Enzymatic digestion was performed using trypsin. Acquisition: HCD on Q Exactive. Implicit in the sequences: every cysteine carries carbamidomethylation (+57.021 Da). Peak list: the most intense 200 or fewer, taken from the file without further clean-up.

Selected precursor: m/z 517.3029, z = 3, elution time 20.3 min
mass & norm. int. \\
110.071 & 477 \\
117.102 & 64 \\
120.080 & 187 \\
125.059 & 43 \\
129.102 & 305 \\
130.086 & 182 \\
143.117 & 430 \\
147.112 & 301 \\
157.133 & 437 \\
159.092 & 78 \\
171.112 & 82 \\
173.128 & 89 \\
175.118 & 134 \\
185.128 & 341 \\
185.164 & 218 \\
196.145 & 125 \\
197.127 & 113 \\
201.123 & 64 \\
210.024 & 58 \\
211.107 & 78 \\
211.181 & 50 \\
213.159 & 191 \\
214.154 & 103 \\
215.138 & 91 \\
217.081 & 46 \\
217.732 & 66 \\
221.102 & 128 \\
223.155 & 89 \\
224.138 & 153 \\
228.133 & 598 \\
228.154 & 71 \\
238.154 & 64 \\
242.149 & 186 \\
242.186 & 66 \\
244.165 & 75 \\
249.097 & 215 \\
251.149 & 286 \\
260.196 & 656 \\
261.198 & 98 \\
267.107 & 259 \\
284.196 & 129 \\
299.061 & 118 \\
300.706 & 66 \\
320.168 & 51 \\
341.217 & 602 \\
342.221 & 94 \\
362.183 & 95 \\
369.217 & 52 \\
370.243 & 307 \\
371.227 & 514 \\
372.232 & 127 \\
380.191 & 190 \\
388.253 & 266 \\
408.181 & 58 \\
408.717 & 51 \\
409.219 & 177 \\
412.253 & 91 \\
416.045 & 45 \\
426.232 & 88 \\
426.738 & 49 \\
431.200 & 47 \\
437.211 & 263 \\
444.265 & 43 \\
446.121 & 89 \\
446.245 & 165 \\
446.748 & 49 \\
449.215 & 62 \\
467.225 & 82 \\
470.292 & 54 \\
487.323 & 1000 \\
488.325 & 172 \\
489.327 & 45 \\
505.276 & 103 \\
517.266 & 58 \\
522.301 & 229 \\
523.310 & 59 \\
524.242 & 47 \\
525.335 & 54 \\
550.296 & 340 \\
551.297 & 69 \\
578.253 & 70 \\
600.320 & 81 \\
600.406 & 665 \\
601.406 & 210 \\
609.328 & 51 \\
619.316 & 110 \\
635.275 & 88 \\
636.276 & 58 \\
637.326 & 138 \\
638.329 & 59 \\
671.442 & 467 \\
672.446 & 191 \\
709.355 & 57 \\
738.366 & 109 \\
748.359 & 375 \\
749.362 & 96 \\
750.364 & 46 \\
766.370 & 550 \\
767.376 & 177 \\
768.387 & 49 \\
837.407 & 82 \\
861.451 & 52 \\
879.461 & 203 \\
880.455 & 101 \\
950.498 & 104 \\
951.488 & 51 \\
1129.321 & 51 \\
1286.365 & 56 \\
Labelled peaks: 147.112 y1, 260.196 y2, 388.253 y3, 487.323 y4, 244.165 y4^2+, 600.406 y5, 300.706 y5^2+, 671.442 y6, 171.112 b2, 437.211 b4, 550.296 b5, 637.326 b6, 766.370 b7, 879.461 b8, 950.498 b9, 129.102 y1-18, 130.086 y1-17, 242.186 y2-18, 370.243 y3-18, 371.227 y3-17, 470.292 y4-17, 619.316 b6-18, 748.359 b7-18, 861.451 b8-18, 143.117 a2, 409.219 a4, 522.301 a5, 157.133 LA-28 internal, 173.128 LS-28 internal, 185.128 LA internal, 185.164 LV-28 internal, 201.123 LS internal, 213.159 LV internal, 214.154 QL-28 internal, 217.081 SE internal, 223.155 HL-28 internal, 228.133 VQ internal, 242.149 QL internal, 249.097 EH-18 internal, 251.149 HL internal, 267.107 EH internal, 284.196 ALV internal, 341.217 LVQ internal, 362.183 IEH-18 internal, 380.191 IEH internal, 412.253 ALVQ internal, 467.225 EHLS internal, 110.071 immonium H, 261.198 y2 13C, 342.221 LVQ internal 13C, 372.232 y3-17 13C, 488.325 y4 13C, 489.327 y4 13C2, 551.297 b5 13C, 601.406 y5 13C, 638.329 b6 13C, 672.446 y6 13C, 749.362 b7-18 13C, 750.364 b7-18 13C2, 767.376 b7 13C
Rank 1: GIEHLSELALVQLK, 99%
Mods: none | Molecular formula: C70H120N18O21 | Theoretical neutral mass: 1548.8875 Da | Error: -0.4 ppm | Intensity explained: 79% | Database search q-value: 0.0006 | Observed mass: 1548.887 Da